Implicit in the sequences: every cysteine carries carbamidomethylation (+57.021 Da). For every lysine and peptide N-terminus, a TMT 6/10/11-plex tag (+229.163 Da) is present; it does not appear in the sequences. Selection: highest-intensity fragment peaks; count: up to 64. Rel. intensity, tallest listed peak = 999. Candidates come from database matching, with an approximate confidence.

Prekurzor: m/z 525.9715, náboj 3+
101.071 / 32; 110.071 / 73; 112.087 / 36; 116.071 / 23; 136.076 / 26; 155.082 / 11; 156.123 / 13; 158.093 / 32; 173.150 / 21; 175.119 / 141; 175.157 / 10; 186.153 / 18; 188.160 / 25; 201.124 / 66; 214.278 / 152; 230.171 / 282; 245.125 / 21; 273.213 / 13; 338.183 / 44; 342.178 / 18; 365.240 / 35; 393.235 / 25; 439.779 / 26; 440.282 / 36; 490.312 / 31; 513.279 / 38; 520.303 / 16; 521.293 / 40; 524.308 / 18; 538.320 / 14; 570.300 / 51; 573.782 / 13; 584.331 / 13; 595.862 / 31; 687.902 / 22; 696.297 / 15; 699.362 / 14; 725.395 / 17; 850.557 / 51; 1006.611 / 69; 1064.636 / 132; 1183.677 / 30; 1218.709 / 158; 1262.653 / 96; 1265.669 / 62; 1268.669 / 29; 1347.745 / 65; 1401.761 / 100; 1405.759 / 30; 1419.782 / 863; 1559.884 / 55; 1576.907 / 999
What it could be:
1. YQKQGPGPSR 90%
Molecular formula: C64[13C]8H116N18[15N]2O19
Theoretical neutral mass: 1574.8935 Da
Precursor error: -0.5 ppm
Matched intensity: 23%
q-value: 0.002
From protein: Keratin, type I cytoskeletal 19 (KRT19, P08727)
Location: 116-125
Measured neutral mass: 1574.893 Da
Termini: one end was not made by the enzyme
Annotation:
* 101.071 = immonium Q
* 112.087 = immonium R-NH3
* 136.076 = immonium Y
* 158.093 = y1-NH3
* 175.119 = y1
* 230.171 = whole tag
* 245.125 = y2-NH3
* 342.178 = y3-NH3
* 365.240 = a1
* 393.235 = b1
* 439.779 = b3++
* 513.279 = y5
* 520.303 = precursor-NH3+++
* 521.293 = b2
* 570.300 = y6
* 850.557 = a3
* 1006.611 = b4
* 1183.677 = y9

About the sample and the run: Species: Homo sapiens. The sample: strain: iPSC line with NKX2-1 GFP and SFTPC tdTomato reporters; material: iPSC-derived alveolar epithelial type 2 cells; genotype: doxycycline-inducible KRAS G12D in AAVS1; extract: whole proteome; tmt mix: doxycycline vs vehicle. Enzymatic digestion was performed using trypsin. Spectra from Q Exactive HF-X. Fragment m/z values are singly charged equivalents where a charge could be assigned, and as recorded otherwise.